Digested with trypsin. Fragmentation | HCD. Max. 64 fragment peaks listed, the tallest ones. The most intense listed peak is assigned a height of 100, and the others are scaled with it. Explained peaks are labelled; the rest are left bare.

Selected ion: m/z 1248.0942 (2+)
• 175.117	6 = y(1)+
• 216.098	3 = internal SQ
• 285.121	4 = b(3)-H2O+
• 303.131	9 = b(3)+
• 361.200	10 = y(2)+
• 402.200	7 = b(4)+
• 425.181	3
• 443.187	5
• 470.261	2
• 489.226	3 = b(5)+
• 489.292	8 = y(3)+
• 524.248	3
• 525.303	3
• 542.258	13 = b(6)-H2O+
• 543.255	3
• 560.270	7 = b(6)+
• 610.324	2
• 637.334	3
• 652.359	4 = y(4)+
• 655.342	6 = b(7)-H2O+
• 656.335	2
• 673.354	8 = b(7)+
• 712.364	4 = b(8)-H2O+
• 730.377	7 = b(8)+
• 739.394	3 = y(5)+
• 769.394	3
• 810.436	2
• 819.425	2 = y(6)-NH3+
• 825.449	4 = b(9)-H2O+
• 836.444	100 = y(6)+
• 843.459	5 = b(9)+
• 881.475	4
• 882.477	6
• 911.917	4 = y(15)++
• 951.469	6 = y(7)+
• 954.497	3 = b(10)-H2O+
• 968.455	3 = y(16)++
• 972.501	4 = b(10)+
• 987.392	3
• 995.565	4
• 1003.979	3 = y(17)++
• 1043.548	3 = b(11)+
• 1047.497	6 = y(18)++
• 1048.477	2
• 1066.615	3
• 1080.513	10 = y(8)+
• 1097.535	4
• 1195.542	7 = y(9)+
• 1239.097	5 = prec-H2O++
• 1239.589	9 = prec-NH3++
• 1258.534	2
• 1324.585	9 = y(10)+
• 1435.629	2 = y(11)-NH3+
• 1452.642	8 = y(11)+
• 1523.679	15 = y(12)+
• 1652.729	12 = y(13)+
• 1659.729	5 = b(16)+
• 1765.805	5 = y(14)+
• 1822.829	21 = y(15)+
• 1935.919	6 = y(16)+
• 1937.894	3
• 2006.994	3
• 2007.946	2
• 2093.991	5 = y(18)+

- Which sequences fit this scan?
  - SSQVSALGLEAQEDEDPSYKWR (firm, 99%)

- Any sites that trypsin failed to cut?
  The enzyme failed to cut after K20, giving a count of 1.